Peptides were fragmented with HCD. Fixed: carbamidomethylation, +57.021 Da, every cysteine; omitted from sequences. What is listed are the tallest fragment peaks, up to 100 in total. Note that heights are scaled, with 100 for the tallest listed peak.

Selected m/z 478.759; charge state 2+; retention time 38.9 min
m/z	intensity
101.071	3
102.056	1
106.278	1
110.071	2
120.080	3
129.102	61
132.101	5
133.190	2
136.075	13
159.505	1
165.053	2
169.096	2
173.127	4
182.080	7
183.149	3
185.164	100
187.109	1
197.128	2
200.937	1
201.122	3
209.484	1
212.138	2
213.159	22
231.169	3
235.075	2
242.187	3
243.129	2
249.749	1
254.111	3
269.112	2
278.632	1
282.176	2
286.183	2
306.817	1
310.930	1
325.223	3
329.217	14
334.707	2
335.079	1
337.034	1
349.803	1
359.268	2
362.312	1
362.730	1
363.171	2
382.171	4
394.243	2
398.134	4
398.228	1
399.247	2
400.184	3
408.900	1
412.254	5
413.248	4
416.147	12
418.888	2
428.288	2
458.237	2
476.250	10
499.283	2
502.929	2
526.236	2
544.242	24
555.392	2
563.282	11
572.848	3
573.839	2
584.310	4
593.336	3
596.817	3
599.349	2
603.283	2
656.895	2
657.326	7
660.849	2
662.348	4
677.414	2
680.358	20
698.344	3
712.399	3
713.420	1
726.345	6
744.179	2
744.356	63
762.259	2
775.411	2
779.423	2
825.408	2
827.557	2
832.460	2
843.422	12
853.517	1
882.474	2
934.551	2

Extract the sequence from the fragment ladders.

Precursor at m/z 478.759 and 2+, hence neutral mass 955.503 Da.

y ions read from the C-terminal end; the starting point is water plus a proton (19.018):
y1 182.080: +163.062 = Y
y2 269.112: +87.032 = S
y3 416.147: +147.035 = M(+15.99)
y4 544.242: +128.095 = K
y5 657.326: +113.084 = L/I
y6 744.356: +87.030 = S
y7 843.422: +99.066 = V
The last y ion falls 113.09 short of MH+, which corresponds to L/I

The match is the peptide LVSLKM[Oxidation]SY. Its calculated mass is 955.505 Da. The mass differences alone cannot distinguish L from I.

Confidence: 99%
Identified fragments: immonium Y = 136.08, VS-H2O internal = 169.10, SL-CO internal = 173.13, y1 = 182.08, a2 = 185.16, VS internal = 187.11, SL internal = 201.12, b2 = 213.16, M[Oxidation]S internal = 235.08, LK internal = 242.19, y2 = 269.11, b3-H2O = 282.18, SLK internal = 329.22, KM[Oxidation]S internal = 363.17, y3-H2O = 398.13, y3 = 416.15, VSLK internal = 428.29, SLKM[Oxidation] internal = 476.25, y4-H2O = 526.24, y4 = 544.24, y5 = 657.33, y6-CH4SO = 680.36, y6-H2O = 726.35, y6 = 744.36, y7-CH4SO = 779.42, y7-H2O = 825.41, y7 = 843.42